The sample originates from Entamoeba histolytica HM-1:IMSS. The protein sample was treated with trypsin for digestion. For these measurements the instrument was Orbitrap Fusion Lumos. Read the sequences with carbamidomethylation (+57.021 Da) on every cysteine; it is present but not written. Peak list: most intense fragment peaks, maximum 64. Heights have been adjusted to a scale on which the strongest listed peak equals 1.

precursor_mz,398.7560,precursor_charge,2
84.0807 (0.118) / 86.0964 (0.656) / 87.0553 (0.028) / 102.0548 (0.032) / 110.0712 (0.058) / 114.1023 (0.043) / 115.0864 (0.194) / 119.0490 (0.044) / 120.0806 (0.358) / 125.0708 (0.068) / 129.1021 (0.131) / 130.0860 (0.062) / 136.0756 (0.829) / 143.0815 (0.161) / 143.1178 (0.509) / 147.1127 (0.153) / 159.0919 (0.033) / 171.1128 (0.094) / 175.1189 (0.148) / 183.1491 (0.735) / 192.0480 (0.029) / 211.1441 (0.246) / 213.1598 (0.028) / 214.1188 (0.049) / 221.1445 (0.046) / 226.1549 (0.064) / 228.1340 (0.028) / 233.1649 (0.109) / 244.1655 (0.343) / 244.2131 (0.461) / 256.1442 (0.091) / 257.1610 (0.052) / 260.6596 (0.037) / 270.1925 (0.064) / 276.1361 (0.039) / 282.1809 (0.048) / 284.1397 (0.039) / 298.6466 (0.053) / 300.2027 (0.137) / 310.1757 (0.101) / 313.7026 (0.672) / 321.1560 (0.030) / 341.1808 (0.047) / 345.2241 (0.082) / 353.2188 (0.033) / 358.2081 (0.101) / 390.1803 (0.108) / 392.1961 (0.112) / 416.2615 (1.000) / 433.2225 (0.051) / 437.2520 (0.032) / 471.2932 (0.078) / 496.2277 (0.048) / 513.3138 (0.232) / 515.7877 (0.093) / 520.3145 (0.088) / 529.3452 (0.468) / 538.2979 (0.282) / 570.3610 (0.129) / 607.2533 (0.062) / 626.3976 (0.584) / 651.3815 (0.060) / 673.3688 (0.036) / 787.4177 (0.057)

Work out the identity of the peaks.
y1 +R (175.1189), y3 +AV (345.2241), y4 +A (416.2615), y5 +I (529.3452), y6 +P (626.3976), y6++ (313.7026), b2 +GL (171.1128), y2-NH3 (257.1610), a2 (143.1178), internal PIA (282.1809), internal PIAA (353.2188), immonium L/I (86.0964)

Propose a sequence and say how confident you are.
GLPIAAVR (confidence 99%)

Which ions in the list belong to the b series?
b2.

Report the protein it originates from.
Chaperonin 1 60 kDa (EHI_178570, A0A8U0WP12), residues 275 to 282.

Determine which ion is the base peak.
You are looking at y4 at m/z 416.2615, which corresponds to the last 4 residues (AAVR), charge 1+.

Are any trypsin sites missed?
Missed cleavages: none.